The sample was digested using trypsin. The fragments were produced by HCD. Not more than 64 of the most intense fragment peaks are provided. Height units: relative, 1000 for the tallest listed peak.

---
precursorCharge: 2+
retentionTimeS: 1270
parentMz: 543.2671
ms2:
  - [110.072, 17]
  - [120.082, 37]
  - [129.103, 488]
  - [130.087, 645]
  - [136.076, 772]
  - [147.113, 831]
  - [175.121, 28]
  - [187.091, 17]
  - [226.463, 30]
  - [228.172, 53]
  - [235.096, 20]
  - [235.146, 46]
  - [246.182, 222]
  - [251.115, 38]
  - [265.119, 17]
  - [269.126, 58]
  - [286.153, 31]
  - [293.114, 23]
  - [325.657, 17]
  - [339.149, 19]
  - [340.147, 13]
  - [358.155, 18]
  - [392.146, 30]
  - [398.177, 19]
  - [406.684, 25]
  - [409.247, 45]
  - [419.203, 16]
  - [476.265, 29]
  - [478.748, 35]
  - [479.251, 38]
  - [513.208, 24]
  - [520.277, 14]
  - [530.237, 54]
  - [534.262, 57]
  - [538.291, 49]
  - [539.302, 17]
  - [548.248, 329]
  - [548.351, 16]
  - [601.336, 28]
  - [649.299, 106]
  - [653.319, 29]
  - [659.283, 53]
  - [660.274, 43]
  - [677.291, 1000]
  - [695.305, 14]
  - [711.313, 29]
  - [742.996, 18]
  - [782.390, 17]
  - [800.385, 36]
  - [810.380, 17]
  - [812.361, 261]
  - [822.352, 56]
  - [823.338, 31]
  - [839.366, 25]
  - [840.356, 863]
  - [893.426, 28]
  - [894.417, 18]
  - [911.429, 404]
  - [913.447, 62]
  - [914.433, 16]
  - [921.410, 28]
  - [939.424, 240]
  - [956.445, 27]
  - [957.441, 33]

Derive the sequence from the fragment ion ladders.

The precursor appears at m/z 543.2671 with charge 2+; its neutral mass is 1084.520 Da.

y ions read from the C-terminal end; the starting point is water plus a proton (19.018):
y1 147.113: +128.095 = K
y2 246.182: +99.069 = V
y3 409.247: +163.065 = Y
y4 538.291: +129.044 = E
y5 653.319: +115.028 = D
y6 800.385: +147.066 = F
Difference between MH+ and the last y ion: 285.14 = a gap that fits E + R, or V + W (order open)

The b ions, taken from the N-terminus, build up from a proton (1.007):
b2 286.153: +285.146 = a gap that fits E + R, or V + W (order open)
b4 548.248: +262.095 = a gap that fits D + F, or M + M (order open)
b5 677.291: +129.043 = E
b6 840.356: +163.065 = Y
b7 939.424: +99.068 = V
Mass difference, last b ion to MH+ minus H2O: 128.09 = K

That gives {285.146}FDEYVK; these steps do not settle the rest.

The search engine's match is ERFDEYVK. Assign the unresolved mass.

- ER: calculated 285.144, observed 285.146
Peptide mass: 1084.519 Da (calculated).

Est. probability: 0.99
Fragment annotation: y1 at 147.113, y2 at 246.182, y3 at 409.247, y4 at 538.291, y5 at 653.319, y6 at 800.385, y7^2+ at 478.748, b2 at 286.153, b4 at 548.248, b5 at 677.291, b5^2+ at 339.149, b6 at 840.356, b7 at 939.424, y1-18 at 129.103, y1-17 at 130.087, y2-18 at 228.172, y4-18 at 520.277, b2-17 at 269.126, b4-18 at 530.237, b5-18 at 659.283, b6-18 at 822.352, b7-18 at 921.410, a5 at 649.299, a6 at 812.361, a7 at 911.429, precursor-18^2+ at 534.262, internal EY-28 at 265.119, internal EY at 293.114, internal FDE at 392.146, internal RFD at 419.203, imm. F at 120.082, imm. Y at 136.076, y7^2+ iso1 at 479.251